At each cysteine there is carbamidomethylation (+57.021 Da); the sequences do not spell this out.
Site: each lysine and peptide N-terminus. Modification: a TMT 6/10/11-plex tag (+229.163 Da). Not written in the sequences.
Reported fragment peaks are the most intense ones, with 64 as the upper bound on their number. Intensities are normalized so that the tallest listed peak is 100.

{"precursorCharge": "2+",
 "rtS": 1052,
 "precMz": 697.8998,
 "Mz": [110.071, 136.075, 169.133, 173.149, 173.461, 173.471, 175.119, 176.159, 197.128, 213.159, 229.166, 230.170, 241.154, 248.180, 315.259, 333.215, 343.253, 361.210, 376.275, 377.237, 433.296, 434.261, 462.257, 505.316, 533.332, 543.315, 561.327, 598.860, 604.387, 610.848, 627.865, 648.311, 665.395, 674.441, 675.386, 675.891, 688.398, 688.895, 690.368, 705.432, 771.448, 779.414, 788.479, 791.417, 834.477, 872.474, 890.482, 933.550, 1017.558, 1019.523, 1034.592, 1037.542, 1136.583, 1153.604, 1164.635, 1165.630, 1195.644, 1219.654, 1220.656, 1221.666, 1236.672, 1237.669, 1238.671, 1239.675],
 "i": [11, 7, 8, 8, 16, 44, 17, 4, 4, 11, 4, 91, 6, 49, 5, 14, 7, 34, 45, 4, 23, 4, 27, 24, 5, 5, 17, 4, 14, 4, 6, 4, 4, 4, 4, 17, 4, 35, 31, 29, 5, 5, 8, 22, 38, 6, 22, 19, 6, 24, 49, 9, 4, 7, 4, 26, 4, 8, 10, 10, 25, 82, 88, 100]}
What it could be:
1. MTVETVEK	secure
Formula: C55[13C]8H109N11[15N]2O19S | Intensity explained: 45% | Cleavages seen: 7 of 7 | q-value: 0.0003 | Organism: Chaetomium thermophilum | Neutral mass: 1393.785 Da
Fragment assignments: whole tag 230.170, a1 333.215, b1 361.210, y1 376.275, a2 434.261, b2 462.257, y2 505.316, a3 533.332, b3-H2O 543.315, b3 561.327, y3 604.387, prec-H2O(2+) 688.895, b4 690.368, y4 705.432, b5 791.417, y5 834.477, b6-H2O 872.474, b6 890.482, y6 933.550, y7-NH3 1017.558, b7 1019.523, y7 1034.592

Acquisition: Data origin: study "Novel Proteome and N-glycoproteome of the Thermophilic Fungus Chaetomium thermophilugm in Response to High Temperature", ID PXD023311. This sample is of Thermochaetoides thermophila origin. Recorded for this sample: strain: CGMCC 3.17990; material: mycelium; medium: CCM medium; time: 3 days growth; temperature: 30, 50 and 55 °C mixed in one TMT set; fraction: 13. Proteins were proteolysed with trypsin. Setup: Q Exactive Plus, HCD.